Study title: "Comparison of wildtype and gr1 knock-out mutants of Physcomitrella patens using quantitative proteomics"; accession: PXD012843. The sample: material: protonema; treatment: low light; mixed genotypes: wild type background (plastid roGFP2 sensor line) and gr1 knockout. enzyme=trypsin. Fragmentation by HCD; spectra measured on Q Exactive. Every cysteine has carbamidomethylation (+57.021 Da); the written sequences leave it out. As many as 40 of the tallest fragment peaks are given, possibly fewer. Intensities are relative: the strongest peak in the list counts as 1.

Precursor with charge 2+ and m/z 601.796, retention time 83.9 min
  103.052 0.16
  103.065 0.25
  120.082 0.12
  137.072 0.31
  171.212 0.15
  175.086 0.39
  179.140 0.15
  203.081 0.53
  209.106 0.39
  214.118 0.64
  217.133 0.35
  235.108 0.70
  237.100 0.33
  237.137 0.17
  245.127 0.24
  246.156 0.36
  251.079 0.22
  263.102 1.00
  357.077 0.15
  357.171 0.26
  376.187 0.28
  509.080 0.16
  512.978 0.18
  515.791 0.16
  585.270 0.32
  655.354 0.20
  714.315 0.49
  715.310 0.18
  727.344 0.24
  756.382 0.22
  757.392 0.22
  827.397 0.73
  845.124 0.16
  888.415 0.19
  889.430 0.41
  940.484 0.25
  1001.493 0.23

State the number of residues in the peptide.
Peptide length = 10 residues.

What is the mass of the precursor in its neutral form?
The calculation (m/z − 1.00728) × 2 returns 1201.577 Da.

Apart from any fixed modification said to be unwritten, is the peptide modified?
No reportable modification.

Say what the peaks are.
y2	246.16
y5	585.27
y6	714.32
y7	827.40
y8	940.48
b2	263.10
b3	376.19
a2	235.11
immonium F	120.08

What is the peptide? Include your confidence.
1. DFIIESHDAR | 99%

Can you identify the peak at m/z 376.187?
The peak at m/z 376.187 is assigned to b3, which represents the first 3 residues (DFI), charge 1+.